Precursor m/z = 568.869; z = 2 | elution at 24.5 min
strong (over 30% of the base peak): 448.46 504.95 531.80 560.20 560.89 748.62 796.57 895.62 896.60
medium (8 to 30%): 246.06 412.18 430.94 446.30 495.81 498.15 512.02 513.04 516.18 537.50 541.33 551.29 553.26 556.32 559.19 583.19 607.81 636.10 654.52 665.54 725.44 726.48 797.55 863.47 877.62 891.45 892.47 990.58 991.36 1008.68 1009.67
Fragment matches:
y4	446.30
y6 +AH	654.52
y7 +A	725.44
y8 +A	796.57
y9 +V	895.62
y9^2	448.46
y10 +I	1008.68
y10^2	504.95
b9	877.62
b10 +L	990.58
precursor-H2O^2	560.20
y7 isotope	726.48
y8 isotope	797.55
y9 isotope	896.60
y10 isotope	1009.67
Leading candidate: KIVAAAHSVLK (0.99)
Calculated mass: 1135.7077 Da | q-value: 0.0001

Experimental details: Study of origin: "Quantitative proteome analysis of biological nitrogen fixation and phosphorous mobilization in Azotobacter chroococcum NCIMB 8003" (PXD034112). Conditions of this sample: organism: Azotobacter chroococcum; strain: NCIMB 8003; material: cells. The enzyme used for digestion was trypsin. Instrument: Orbitrap Fusion, CID. Fragments were measured at unit resolution, so match them within 0.5 m/z.